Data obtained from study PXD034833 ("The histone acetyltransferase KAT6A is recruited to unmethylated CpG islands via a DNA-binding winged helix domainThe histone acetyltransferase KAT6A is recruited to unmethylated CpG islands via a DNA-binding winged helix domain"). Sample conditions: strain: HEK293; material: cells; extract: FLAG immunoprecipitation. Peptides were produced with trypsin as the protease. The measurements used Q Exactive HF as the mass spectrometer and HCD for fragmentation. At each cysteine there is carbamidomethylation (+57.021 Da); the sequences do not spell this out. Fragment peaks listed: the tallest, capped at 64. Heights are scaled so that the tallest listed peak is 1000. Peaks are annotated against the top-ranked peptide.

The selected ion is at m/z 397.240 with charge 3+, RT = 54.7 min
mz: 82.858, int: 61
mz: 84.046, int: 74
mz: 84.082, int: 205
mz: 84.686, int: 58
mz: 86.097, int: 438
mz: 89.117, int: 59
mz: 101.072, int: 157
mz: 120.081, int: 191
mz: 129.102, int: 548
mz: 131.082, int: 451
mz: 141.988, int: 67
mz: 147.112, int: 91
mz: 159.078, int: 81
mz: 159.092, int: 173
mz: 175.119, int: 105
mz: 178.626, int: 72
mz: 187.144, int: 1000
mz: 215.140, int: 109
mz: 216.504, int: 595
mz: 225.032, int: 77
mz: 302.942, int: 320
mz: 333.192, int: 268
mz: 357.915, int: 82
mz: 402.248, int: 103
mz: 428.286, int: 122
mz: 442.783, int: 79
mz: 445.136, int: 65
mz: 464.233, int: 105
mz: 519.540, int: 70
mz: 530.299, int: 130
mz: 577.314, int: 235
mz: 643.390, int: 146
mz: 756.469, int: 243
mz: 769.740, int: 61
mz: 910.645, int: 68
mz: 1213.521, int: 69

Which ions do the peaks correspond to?
175.119: y1 +R
402.248: y3 +LN
530.299: y4 +Q
643.390: y5 +I
756.469: y6 +L
442.783: y7++ +K
159.078: b2 +SA
131.082: a2
84.046: immonium Q-NH3
84.082: immonium K-NH3
86.097: immonium L/I
101.072: immonium Q
120.081: immonium F

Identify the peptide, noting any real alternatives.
{"SAFKLIQLNR": "99%"}

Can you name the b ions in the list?
b2.

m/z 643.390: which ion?
The ion y5 accounts for m/z 643.390: the last 5 residues (IQLNR), charge 1+.

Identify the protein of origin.
pre-rRNA 2'-O-ribose RNA methyltransferase FTSJ3 (FTSJ3, Q8IY81), residues 28 to 37.